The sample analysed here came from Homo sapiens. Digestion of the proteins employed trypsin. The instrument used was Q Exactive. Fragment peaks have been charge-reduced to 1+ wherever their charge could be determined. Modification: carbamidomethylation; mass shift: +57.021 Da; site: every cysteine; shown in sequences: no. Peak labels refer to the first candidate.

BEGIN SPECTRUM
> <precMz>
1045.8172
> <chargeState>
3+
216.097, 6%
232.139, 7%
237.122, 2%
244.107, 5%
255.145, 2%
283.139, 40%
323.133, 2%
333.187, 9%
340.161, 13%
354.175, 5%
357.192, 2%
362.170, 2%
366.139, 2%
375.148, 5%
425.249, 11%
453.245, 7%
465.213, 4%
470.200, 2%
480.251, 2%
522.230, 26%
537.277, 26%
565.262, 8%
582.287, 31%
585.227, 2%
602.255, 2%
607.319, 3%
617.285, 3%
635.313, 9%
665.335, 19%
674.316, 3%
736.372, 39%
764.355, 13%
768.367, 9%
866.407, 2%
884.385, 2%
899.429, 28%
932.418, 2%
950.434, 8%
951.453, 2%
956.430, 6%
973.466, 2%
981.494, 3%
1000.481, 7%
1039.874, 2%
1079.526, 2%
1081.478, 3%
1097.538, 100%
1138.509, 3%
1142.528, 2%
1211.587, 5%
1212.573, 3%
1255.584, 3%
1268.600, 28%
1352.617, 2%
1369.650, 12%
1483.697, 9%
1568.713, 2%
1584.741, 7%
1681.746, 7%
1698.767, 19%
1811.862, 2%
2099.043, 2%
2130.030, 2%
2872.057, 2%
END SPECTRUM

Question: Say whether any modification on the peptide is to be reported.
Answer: Yes, the peptide has cyclisation to pyroglutamate on the N-terminus.

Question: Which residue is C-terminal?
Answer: Arginine (R)

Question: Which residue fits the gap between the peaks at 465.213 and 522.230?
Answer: Gap 57.017: glycine (G), residue mass 57.021.

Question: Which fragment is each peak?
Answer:
  216.10 internal NT
  232.14 y2
  244.11 internal GW
  283.14 internal PGQ
  333.19 y3
  340.16 internal PGQG
  354.18 internal APGQ
  357.19 internal GWI
  362.17 internal PTY
  375.15 internal WMG
  453.25 internal PGQGL
  465.21 b5
  480.25 y4
  522.23 b6
  537.28 y5
  582.29 internal PGQGLE
  607.32 a7
  635.31 b7
  665.34 y6
  736.37 y7
  764.36 b8
  899.43 y8
  932.42 b9-H2O
  950.43 b9
  1000.48 y9
  1079.53 y10-H2O
  1081.48 b10
  1097.54 y10
  1138.51 b11
  1211.59 y11
  1268.60 y12
  1352.62 y13-NH3
  1369.65 y13
  1483.70 y14
  1584.74 y15
  1681.75 y16-NH3
  1698.77 y16
  1811.86 y17

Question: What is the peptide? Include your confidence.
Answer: (-17.03)-QAPGQGLEWMGWINTNTGNPTYAQGFTGR (confidence 99%)

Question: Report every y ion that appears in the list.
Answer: y2, y3, y4, y5, y6, y7, y8, y9, y10, y11, y12, y13, y14, y15, y16 and y17.

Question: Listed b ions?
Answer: b5, b6, b7, b8, b9, b10 and b11.

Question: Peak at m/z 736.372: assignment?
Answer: The peak at m/z 736.372 comes from y7, that is, the last 7 residues (AQGFTGR), charge 1+.

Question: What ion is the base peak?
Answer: Peak m/z 1097.538 -> y10: the last 10 residues (PTYAQGFTGR), charge 1+.